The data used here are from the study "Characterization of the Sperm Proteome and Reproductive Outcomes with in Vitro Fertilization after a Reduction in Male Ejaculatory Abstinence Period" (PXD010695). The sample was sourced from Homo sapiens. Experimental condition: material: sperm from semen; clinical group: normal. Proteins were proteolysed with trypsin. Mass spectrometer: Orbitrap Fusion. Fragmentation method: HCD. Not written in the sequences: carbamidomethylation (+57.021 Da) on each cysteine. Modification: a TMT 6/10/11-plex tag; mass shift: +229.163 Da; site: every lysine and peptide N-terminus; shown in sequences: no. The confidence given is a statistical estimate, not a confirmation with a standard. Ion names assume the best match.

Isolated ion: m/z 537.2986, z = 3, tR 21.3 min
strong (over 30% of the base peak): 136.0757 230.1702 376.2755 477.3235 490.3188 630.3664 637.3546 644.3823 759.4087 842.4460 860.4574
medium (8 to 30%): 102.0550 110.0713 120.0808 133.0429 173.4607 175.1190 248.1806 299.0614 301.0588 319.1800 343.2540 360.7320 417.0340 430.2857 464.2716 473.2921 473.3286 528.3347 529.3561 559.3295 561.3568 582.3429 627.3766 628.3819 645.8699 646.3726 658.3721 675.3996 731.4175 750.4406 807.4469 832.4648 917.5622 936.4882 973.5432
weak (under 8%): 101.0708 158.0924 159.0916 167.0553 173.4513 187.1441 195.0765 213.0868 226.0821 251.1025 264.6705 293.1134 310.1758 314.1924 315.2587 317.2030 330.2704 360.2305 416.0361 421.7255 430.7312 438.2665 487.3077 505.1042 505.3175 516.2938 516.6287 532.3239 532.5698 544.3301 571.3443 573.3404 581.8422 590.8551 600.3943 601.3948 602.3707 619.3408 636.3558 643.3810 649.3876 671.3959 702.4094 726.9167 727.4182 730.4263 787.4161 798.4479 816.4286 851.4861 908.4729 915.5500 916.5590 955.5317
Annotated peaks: 376.2755: y1 +K, 477.3235: y2 +T, 637.3546: y3 +C, 319.1800: y3²⁺, 750.4406: y4 +L, 851.4861: y5 +T, 343.2540: b1 +I, 430.2857: b2 +S, 559.3295: b3 +E, 630.3664: b4 +A, 759.4087: b5 +E, 860.4574: b6 +T, 973.5432: b7 +L, 619.3408: y3-H2O, 310.1758: y3-H2O²⁺, 842.4460: b6-H2O, 955.5317: b7-H2O, 315.2587: a1, 602.3707: a4, 731.4175: a5, 832.4648: a6, 102.0550: immonium E, 133.0429: immonium C(cam), 230.1702: tag ion
Proposed peptide: ISEAETLCTK
Certainty: almost certain, 99%
Competing matches: none
Molecular formula: C63[13C]8H122N14[15N]2O23S | Calculated monoisotopic mass: 1608.8799 Da | Precursor mass error: -3.6 ppm | Share of listed intensity explained: 48% | Cleavages seen: 9 of 9 | Protein match: Superkiller complex protein 3 (SKIC3, Q6PGP7) | Neutral mass: 1608.874 Da | Order taken from the database: none